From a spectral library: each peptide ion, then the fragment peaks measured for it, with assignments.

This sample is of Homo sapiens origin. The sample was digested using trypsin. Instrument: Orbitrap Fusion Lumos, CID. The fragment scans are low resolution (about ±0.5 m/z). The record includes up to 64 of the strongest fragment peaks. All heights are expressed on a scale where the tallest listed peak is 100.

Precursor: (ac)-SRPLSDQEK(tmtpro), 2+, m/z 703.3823
BEGIN PEAKS
  230.17:3
  286.14:14 "b2"
  350.11:18
  366.01:3 "b3-NH3"
  388.15:5
  408.27:5
  413.08:6
  423.24:18
  426.08:5
  451.28:19 "y1"
  452.15:3 "y1 13C"
  487.18:100
  490.05:5
  538.26:4
  552.03:4
  560.68:22 "y7++"
  579.98:7
  583.01:4
  595.08:4
  596.15:4
  601.08:5
  621.33:5
  622.24:3
  626.24:9
  630.17:4
  642.17:3
  659.33:14
  663.13:5
  667.22:9
  667.97:6
  676.96:3
  680.17:6 "b6-H2O"
  682.11:3
  682.91:4
  685.47:59
  688.26:4
  690.35:6 "y3-H2O"
  691.28:25 "y3-NH3"
  692.08:3 "y3-NH3 13C"
  694.23:30 "precursor-H2O++"
  695.23:4
  698.20:47 "b6"
  708.36:6 "y3"
  770.32:4
  805.27:3 "y4-H2O"
  823.31:4 "y4"
  826.25:3 "b7"
  910.38:7 "y5"
  955.35:15 "b8"
  956.30:3 "b8 13C"
  973.31:5
  1120.60:20 "y7"
  1176.50:9
  1230.60:3
  1231.59:3
  1232.41:4
  1245.57:9
  1246.44:16
  1247.70:14
  1248.58:65
  1249.56:16
  1250.59:44
  1251.69:5
  1276.54:6 "y8"
END PEAKS
Assignment confidence: 0.99

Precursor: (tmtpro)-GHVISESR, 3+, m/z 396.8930
BEGIN PEAKS
  236.21:16
  250.14:49 "b2++"
  250.79:8
  262.11:25 "y2"
  281.92:9
  285.76:9
  290.34:7
  298.03:6
  299.69:80 "b3++"
  305.26:6
  321.78:6
  328.96:12
  332.50:6
  335.27:10
  336.48:18
  342.39:19
  351.67:6
  356.23:30 "b4++"
  356.92:9
  360.61:8
  362.29:14 "b1"
  366.55:24
  367.75:9
  369.12:9
  370.53:18
  372.78:9
  373.43:8
  374.25:9
  375.70:43
  376.55:7
  377.38:7
  378.34:15
  379.30:7
  380.09:8
  381.17:44
  382.25:42
  385.01:45
  386.20:33
  387.97:43
  388.80:13
  389.59:8
  390.87:100
  392.22:9
  407.42:8
  410.65:8
  451.38:23
  452.24:9
  455.27:17
  464.15:16 "b6++"
  471.15:6
  478.18:69 "y4"
  479.21:11 "y4 13C"
  499.21:65 "b2"
  500.17:9 "b2 13C"
  501.18:12
  516.39:14
  517.57:10
  522.54:6
  523.53:6
  565.32:11
  591.34:98 "y5"
  598.20:9 "b3"
  610.18:7
  690.30:9 "y6"
END PEAKS
Assignment confidence: 0.99

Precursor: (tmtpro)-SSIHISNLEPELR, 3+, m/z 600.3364
BEGIN PEAKS
  288.23:27 "y2"
  365.27:99 "b4++"
  421.77:35 "b5++"
  434.08:6
  451.37:15 "a2"
  452.33:5
  454.17:5
  456.05:7
  465.21:26 "b6++"
  479.00:7
  499.62:12
  503.36:6
  508.54:14
  513.10:20
  514.26:54 "y4"
  522.22:17 "b7++"
  527.12:9
  528.36:6
  532.46:17
  536.17:25 "y9++"
  546.49:6
  547.31:31
  550.32:6
  551.94:7
  553.57:9
  564.31:10 "a3"
  565.34:19
  569.80:30 "b8-H2O++"
  573.95:41
  576.37:10
  578.86:59 "b8++"
  582.14:9
  583.65:10
  585.84:5
  588.26:11
  589.27:8
  592.03:65
  594.45:48 "precursor-H2O+++"
  634.38:5 "b9-H2O++"
  635.12:6
  643.39:100 "y5 or b9++"
  653.21:20
  675.52:6
  693.61:6
  694.30:5
  704.20:7 "y12++"
  718.42:8
  729.32:12 "b4"
  747.32:10 "b11-H2O++"
  748.45:7
  755.34:6
  756.37:58 "y6 or b11++"
  757.12:10
  803.22:6
  804.27:7
  821.56:10
  822.39:13
  835.56:5
  870.45:20 "y7"
  957.38:53 "y8"
  958.31:16 "y8 13C"
  1026.48:9
  1028.53:10
  1070.48:18 "y9"
END PEAKS
Assignment confidence: 0.99

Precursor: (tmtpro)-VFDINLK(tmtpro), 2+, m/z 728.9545
BEGIN PEAKS
  376.34:17 "a1"
  404.29:48 "b1"
  451.41:67 "y1"
  472.29:16
  479.16:23
  479.79:14
  480.61:11
  503.20:13
  506.99:18
  507.74:19
  508.37:18
  511.55:25
  551.19:18 "b2"
  563.58:13
  564.41:52 "y2"
  593.14:14
  615.16:12
  621.46:18
  625.96:27
  642.23:18
  643.62:24
  650.25:15
  666.38:81 "b3"
  678.18:33 "y3"
  690.81:12
  696.23:20
  704.87:24
  707.43:72
  711.18:12
  716.92:26
  720.11:45 "precursor-H2O++"
  722.85:81
  753.28:15
  754.40:15
  771.22:30
  772.07:39
  779.33:18 "b4"
  791.49:56 "y4"
  832.50:11
  841.08:12
  884.01:24
  893.29:20 "b5"
  906.32:12
  933.48:13
  934.97:13
  943.38:12
  944.48:24
  945.29:17
  957.18:22
  991.81:13
  1000.79:28
  1001.52:31
  1006.19:42
  1015.07:68
  1053.47:55 "y6"
  1161.55:14
  1162.53:13
  1163.62:13
  1227.73:29
  1297.58:29
  1298.75:33
  1299.66:100
  1300.59:23
  1301.70:71
END PEAKS
Assignment confidence: 0.99